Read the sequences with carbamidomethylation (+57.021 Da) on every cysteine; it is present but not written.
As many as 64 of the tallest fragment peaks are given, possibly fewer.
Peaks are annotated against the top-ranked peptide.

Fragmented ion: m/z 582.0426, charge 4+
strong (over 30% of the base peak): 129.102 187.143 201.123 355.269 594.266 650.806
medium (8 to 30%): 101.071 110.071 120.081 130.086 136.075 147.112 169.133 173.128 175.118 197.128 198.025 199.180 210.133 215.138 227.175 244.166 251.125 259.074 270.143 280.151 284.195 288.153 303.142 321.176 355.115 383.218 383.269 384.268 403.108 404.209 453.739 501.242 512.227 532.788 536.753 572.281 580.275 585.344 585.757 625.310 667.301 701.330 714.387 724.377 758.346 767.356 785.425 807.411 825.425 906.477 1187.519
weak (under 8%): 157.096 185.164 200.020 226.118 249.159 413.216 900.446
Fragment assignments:
  110.071 imm H
  129.102 y1-H2O
  130.086 y1-NH3
  147.112 y1
  173.128 internal VT-CO
  187.143 internal TI-CO
  197.128 internal TI-H2O
  201.123 internal VT
  215.138 internal TI
  244.166 y2
  403.108 internal N(+0.98)GDD
  404.209 b7-H2O^2+
  413.216 b7^2+
  512.227 b4
  536.753 y10^2+
  585.344 y5
  585.757 y11-NH3^2+
  594.266 y11^2+
  625.310 b5
  650.806 y12^2+
  701.330 y13^2+
  714.387 y6
  724.377 b6
  785.425 y7
  807.411 b7-H2O
  825.425 b7
  900.446 y8
  906.477 b8-H2O
  1187.519 y11
Matches:
#1 CTIHIVTVTIN(+0.98)GDDAENARPK - 99%
Chemical formula: C97H161N29O35S | Monoisotopic mass: 2324.1431 Da | Mass error: -0.8 ppm | Intensity explained: 60% | Cleavages seen: 14 of 20 | Protein match: ADP-sugar pyrophosphatase (NUDT5, Q9UKK9) | Taxon: Homo sapiens | Stretches of unproven order: C1-H4, G12-D13, N17-R19

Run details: Organism of origin: Homo sapiens. The sample: extract: multidrug inhibitor bead kinase enrichment; method: 2 m monolithic silica-C18 column, Q Exactive. MS/MS fragmentation: HCD.